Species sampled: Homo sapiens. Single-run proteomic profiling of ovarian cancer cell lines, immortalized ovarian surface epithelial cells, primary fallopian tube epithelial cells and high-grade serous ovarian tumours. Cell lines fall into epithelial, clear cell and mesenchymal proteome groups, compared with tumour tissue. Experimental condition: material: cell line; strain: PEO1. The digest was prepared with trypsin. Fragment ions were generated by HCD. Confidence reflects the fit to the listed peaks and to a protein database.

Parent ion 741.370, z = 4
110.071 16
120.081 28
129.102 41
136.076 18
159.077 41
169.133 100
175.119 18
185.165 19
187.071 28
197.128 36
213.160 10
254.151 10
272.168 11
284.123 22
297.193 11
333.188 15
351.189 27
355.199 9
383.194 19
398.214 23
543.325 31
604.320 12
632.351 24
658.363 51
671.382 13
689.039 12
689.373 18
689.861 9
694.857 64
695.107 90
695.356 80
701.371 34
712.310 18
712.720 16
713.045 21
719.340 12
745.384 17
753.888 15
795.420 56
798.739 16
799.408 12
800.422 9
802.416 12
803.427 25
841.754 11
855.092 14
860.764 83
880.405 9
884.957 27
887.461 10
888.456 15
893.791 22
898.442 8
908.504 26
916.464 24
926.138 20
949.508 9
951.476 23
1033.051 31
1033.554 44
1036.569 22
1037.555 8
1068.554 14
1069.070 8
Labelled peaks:
ion	m/z
y1	175.119
y6	658.363
y7	795.420
y7(2+)	398.214
y8	908.504
y9	1036.569
y11(2+)	632.351
y12(2+)	689.861
y13(2+)	753.888
y14(2+)	803.427
y15(2+)	884.957
y18(2+)	1033.051
y18(3+)	689.039
y19(3+)	712.720
y21(3+)	798.739
y22(3+)	841.754
y23(3+)	860.764
y24(3+)	893.791
y25(3+)	926.138
y25(4+)	694.857
b2	187.071
b3	284.123
b4	383.194
y13-17(2+)	745.384
a2	159.077
a4	355.199
internal PV-28	169.133
internal PV	197.128
internal PVG	254.151
internal PAK	297.193
immonium H	110.071
immonium Y	136.076
y18(3+) M+1	689.373
y25(4+) M+1	695.107
y25(4+) M+2	695.356
y18(2+) M+1	1033.554
Proposed sequence: DAPVGEEEAPAKYVQDNIQLHGQQVAR
Reliability: 0.99
Modified residues: none | Monoisotopic mass: 2961.4581 Da | Bond coverage: 17 of 26 | Protein match: Methionine synthase reductase (MTRR, Q9UBK8) | Location: 612-638 | Organism: Homo sapiens | Neutral mass: 2961.451 Da | Order taken from the database: D1-A2, P10-K12, N17-I18, G22-A26